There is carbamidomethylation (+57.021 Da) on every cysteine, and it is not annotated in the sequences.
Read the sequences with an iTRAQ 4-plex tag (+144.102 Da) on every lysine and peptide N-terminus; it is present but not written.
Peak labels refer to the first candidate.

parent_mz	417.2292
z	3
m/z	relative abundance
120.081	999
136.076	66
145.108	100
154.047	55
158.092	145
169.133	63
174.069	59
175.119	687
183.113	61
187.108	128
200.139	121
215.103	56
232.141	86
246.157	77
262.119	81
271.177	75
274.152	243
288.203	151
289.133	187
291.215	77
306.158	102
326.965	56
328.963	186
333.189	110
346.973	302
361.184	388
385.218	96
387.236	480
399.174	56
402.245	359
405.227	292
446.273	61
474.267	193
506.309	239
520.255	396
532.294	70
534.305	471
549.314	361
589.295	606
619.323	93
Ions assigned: 120.081 -> immonium F, 145.108 -> intact tag, 158.092 -> y1-NH3+, 175.119 -> y1+, 187.108 -> internal VD-CO, 215.103 -> internal VD, 246.157 -> a1+, 274.152 -> b1+, 289.133 -> y2-NH3+, 306.158 -> y2+, 387.236 -> b2+, 405.227 -> y3+, 506.309 -> a3+, 520.255 -> y4+, 534.305 -> b3+, 619.323 -> y5+
First choice: ELFPVDVMR
Conf.: 99%
Mods: only the fixed ones | Chemical formula: C54[13C]3H92N13[15N]O15S | Monoisotopic mass: 1248.6658 Da | Mass error: -0.0 ppm | Share of listed intensity explained: 56% | Protein match: Isobutyryl-CoA dehydrogenase, mitochondrial (Acad8, Q9D7B6) | Order not fixed by the main ion series: none

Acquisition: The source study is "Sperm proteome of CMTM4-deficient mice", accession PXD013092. The biological source of the sample is Mus musculus. The digestion used trypsin. What were the spectra measured on? Q Exactive.